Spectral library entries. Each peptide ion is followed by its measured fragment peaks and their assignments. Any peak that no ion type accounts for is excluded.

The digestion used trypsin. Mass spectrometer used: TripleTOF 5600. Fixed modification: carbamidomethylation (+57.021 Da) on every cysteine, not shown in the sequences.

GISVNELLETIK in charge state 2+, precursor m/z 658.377
240.137|67 "b3-H2O"
471.264|33 "b5"
490.287|33 "y4"
573.316|44 "y10++"
603.370|56 "y5"
716.463|34 "y6"
845.483|22 "y7"
959.525|100 "y8"
1145.650|89 "y10"
ID confidence: 0.99

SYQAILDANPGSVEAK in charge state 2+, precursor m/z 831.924
200.102|7 "internal QA"
218.150|10 "y2"
223.108|19 "a2"
251.102|13 "b2"
313.189|11 "internal QAI"
329.186|14 "y3-H2O"
347.200|15 "y3"
432.190|26 "b4-H2O"
446.253|13 "y4"
450.201|100 "b4"
470.230|7 "internal PGSVE"
533.298|13 "y5"
535.288|17 "a5"
545.273|27 "b5-H2O"
563.288|84 "b5"
590.320|7 "y6"
658.365|13 "b6-H2O"
669.357|10 "y7-H2O"
676.361|18 "b6"
687.372|99 "y7"
706.884|15 "y14++"
791.396|18 "b7"
801.417|45 "y8"
822.929|13 "p-H2O++"
823.415|9 "p-NH3++"
844.405|9 "b8-H2O"
862.448|20 "b8"
872.457|29 "y9"
976.478|42 "b9"
987.483|67 "y10"
1082.562|7 "y11-H2O"
1100.546|93 "y11"
1213.657|53 "y12"
1217.583|9 "b12"
1284.664|14 "y13"
1316.650|10 "b13"
1394.718|11 "y14-H2O"
1445.698|11 "b14"
1516.752|9 "b15"
ID confidence: 0.99

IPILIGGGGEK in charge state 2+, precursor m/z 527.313
183.148|56 "a2"
211.147|47 "b2"
333.174|36 "y3"
470.781|82 "y10++"
504.252|55 "y6"
617.324|83 "y7"
730.424|100 "y8"
843.516|28 "y9"
940.559|36 "y10"
ID confidence: 0.90

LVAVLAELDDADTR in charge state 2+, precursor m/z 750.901
185.165|4 "a2"
213.160|19 "b2"
276.168|22 "y2"
284.200|34 "b3"
383.266|20 "b4"
391.195|7 "y3"
462.236|8 "y4"
496.353|19 "b5"
567.385|12 "b6"
577.252|15 "y5"
692.287|19 "y6"
696.425|7 "b7"
805.373|23 "y7"
916.417|6 "y8-H2O"
924.554|2 "b9"
934.407|39 "y8"
1005.436|35 "y9"
1118.522|35 "y10"
1288.647|4 "y12"
1500.797|100 "p"
ID confidence: 0.99